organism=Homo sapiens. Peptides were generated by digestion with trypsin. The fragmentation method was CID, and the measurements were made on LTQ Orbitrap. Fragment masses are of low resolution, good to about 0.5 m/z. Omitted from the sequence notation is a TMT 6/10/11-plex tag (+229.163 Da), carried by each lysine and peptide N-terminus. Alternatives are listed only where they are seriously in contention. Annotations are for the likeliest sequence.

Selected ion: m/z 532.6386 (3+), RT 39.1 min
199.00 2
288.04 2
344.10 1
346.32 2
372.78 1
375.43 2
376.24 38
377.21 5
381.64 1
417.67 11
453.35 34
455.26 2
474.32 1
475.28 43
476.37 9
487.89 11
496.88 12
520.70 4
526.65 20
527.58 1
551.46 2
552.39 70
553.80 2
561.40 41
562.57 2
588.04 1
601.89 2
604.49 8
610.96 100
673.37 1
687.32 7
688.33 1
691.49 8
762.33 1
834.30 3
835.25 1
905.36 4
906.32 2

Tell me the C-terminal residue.
Lysine, K.

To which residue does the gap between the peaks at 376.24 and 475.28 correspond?
Taking the difference yields 99.04, in agreement with valine (V), residue mass 99.07.

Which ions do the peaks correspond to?
610.96 b10++; 552.39 b9-H2O++; 475.28 y2; 561.40 b9++; 376.24 y1; 453.35 b7++; 526.65 prec-H2O+++; 496.88 b8++; 487.89 b8-H2O++; 417.67 b6++; 476.37 y2 isotope; 691.49 y4; 604.49 y3; 687.32 b5; 377.21 y1 isotope; 905.36 b7; 834.30 b6; 346.32 y4++; 906.32 b7 isotope; 688.33 b5 isotope; 835.25 b6 isotope

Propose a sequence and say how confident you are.
SAEAVFASEVK
Estimated confidence: very high, 99%
Other candidates: none found

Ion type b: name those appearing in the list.
b5, b6, b7, b8, b9 and b10.

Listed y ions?
y1, y2, y3 and y4.

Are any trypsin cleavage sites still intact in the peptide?
No, none.